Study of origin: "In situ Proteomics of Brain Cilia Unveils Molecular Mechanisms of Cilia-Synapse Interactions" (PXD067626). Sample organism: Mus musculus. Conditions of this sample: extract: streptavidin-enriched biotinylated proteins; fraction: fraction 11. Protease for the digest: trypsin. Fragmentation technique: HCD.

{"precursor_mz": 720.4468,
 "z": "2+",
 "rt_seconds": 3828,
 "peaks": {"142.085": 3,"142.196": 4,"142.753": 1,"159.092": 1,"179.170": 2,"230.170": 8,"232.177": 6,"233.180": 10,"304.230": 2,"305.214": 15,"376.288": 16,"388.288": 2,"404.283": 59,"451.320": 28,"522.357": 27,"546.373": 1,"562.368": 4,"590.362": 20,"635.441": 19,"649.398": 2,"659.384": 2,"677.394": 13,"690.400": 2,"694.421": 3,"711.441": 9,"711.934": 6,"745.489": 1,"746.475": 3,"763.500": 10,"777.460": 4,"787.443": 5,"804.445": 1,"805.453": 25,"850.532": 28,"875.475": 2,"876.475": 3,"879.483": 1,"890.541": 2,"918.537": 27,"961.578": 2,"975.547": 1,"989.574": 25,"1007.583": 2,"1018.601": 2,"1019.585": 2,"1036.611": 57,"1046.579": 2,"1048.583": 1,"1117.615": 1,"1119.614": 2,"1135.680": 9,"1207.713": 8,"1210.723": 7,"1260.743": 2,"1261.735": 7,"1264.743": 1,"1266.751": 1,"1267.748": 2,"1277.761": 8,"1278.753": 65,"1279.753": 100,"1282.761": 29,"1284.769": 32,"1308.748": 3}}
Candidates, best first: {"[TMTpro]-VWSQLAK[TMTpro]": 0.99}
Modified residues: a TMTpro tag on the N-terminus and a TMTpro tag on K7
Formula: C55[13C]14H112N12[15N]4O16
Calculated monoisotopic mass: 1438.8793 Da
Intensity explained: 55%
Peptide ends: one end was not made by the enzyme
Annotated peaks: y1 = 451.320; y2 = 522.357; y3 = 635.441; y4 = 763.500; y5 = 850.532; y6 = 1036.611; b1 = 404.283; b2 = 590.362; b3 = 677.394; b4 = 805.453; b5 = 918.537; b6 = 989.574; y4-H2O = 745.489; y4-NH3 = 746.475; y6-H2O = 1018.601; y6-NH3 = 1019.585; b3-H2O = 659.384; b4-H2O = 787.443; a1 = 376.288; a2 = 562.368; a3 = 649.398; a4 = 777.460; a5 = 890.541; a6 = 961.578; precursor-H2O^2+ = 711.441; precursor-NH3^2+ = 711.934; immonium W = 159.092; intact tag = 305.214